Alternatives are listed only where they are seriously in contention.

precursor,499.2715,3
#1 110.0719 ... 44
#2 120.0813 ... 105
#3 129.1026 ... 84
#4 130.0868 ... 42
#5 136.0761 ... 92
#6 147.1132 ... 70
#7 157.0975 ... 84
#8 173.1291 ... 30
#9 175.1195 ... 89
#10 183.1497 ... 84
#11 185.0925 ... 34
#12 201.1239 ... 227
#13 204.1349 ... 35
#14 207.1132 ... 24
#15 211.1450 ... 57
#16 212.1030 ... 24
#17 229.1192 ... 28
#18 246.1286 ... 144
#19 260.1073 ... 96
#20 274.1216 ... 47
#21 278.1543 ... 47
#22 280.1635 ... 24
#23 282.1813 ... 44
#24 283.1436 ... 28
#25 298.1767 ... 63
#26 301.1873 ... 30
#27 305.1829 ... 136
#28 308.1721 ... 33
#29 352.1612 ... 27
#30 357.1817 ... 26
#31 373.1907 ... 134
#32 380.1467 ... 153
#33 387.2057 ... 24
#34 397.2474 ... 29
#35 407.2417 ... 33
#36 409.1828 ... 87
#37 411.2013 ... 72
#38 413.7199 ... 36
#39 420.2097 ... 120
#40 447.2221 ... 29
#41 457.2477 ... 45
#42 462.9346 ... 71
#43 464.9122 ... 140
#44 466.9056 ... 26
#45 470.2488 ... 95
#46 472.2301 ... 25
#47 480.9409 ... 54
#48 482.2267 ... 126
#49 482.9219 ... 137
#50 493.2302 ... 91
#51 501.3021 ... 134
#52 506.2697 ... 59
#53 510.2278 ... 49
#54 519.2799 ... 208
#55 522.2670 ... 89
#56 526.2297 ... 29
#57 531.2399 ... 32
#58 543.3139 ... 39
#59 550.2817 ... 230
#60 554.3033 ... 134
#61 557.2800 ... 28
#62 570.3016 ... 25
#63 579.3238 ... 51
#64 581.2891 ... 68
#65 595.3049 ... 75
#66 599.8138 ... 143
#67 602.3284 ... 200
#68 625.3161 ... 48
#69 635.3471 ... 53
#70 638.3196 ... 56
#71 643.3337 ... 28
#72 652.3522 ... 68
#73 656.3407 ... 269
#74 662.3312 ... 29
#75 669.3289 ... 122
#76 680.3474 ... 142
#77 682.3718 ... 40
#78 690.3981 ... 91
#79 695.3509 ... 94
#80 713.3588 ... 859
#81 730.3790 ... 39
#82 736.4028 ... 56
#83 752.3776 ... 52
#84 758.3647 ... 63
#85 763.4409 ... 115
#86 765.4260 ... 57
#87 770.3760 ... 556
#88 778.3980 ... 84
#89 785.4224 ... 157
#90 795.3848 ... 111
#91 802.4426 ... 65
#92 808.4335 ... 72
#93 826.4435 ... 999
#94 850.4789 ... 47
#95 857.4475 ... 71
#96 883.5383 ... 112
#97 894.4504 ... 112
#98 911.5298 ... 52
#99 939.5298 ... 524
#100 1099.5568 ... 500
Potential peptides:
1. SPIVC(cam)ILGHVDTGK (confidence 99%)
Mods: carbamidomethylation on C5
Calculated monoisotopic mass: 1494.7864 Da
Error: +4.2 ppm
Backbone bonds with an ion: 12 of 13
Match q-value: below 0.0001
Taxon: Toxoplasma gondii
Observed mass: 1494.793 Da
Order taken from the database: S1-P2
Fragment ions:
  110.0719 imm H
  129.1026 y1-H2O+
  130.0868 y1-NH3+
  147.1132 y1+
  157.0975 a2+
  183.1497 internal PI-CO
  185.0925 b2+
  204.1349 y2+
  211.1450 internal PI
  246.1286 internal C(cam)I-CO
  260.1073 internal VC(cam)
  274.1216 internal C(cam)I
  280.1635 b3-H2O+
  298.1767 b3+
  305.1829 y3+
  308.1721 internal LGH
  352.1612 internal HVD
  357.1817 y7++
  373.1907 internal IVC(cam)
  387.2057 internal C(cam)IL
  397.2474 b4+
  407.2417 internal LGHV
  409.1828 internal GHVD
  413.7199 y8++
  420.2097 y4+
  519.2799 y5+
  550.2817 y10++
  557.2800 b5+
  599.8138 y11++
  638.3196 y6-H2O+
  652.3522 b6-H2O+
  656.3407 y6+
  695.3509 y7-H2O+
  713.3588 y7+
  765.4260 b7-H2O+
  808.4335 y8-H2O+
  826.4435 y8+
  939.5298 y9+
  1099.5568 y10+

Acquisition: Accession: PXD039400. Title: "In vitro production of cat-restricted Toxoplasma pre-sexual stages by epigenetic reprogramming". Species listed for the study: Homo sapiens and Toxoplasma gondii RH. Experimental condition: strain: RH AP2XII-1 mAID / AP2XI-2 mAID; material: infected human foreskin fibroblast cells; genotype: AP2XII-1 and AP2XI-2 conditional double knockdown (auxin-inducible degron); treatment: indole-3-acetic acid (AP2 depletion); time: 48 h; medium: DMEM with 10% fetal bovine serum. Digestion of the proteins employed trypsin. Instrument used: Q Exactive HF.